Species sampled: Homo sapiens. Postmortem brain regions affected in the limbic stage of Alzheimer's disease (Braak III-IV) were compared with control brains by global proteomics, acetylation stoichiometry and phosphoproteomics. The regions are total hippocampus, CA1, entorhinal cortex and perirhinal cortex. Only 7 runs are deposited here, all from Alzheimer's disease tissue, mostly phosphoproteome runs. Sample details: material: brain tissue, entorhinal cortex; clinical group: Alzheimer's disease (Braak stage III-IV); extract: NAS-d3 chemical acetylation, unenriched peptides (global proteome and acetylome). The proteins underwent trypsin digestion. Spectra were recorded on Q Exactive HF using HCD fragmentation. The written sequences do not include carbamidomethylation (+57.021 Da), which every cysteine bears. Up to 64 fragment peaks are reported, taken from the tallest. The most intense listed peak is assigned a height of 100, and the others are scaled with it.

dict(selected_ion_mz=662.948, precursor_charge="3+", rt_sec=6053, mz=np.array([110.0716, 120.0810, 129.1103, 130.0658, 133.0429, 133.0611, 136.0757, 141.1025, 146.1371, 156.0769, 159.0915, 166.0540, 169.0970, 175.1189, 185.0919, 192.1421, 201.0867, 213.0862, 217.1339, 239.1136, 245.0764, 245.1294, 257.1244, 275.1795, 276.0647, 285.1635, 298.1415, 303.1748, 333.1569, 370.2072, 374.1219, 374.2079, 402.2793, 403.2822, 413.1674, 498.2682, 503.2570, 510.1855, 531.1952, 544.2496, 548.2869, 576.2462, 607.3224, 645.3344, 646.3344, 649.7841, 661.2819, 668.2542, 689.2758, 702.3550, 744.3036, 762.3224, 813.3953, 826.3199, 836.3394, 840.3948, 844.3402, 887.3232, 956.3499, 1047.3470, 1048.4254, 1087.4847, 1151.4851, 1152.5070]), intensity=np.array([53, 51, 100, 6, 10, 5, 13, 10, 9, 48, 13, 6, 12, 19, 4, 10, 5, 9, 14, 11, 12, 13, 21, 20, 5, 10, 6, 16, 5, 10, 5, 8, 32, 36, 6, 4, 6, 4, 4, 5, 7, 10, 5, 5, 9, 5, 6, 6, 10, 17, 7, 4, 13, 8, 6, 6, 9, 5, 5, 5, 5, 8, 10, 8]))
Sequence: FPAEDEFPDLSAHNNHM(ox), 80%
Neutral mass: 1985.822 Da
Peak identities:
* 110.0716 = imm H
* 120.0810 = imm F
* 166.0540 = y(1)
* 217.1339 = a(2)
* 239.1136 = y(2)-CH4SO
* 245.1294 = b(2)
* 413.1674 = internal-PAED
* 531.1952 = y(4)
* 544.2496 = y(10)-CH4SO^2+
* 576.2462 = y(10)^2+
* 649.7841 = y(11)^2+
* 661.2819 = a(6)
* 668.2542 = y(5)
* 689.2758 = b(6)
* 762.3224 = y(7)-CH4SO
* 826.3199 = y(7)
* 836.3394 = b(7)
* 1048.4254 = b(9)
* 1087.4847 = y(10)-CH4SO
* 1151.4851 = y(10)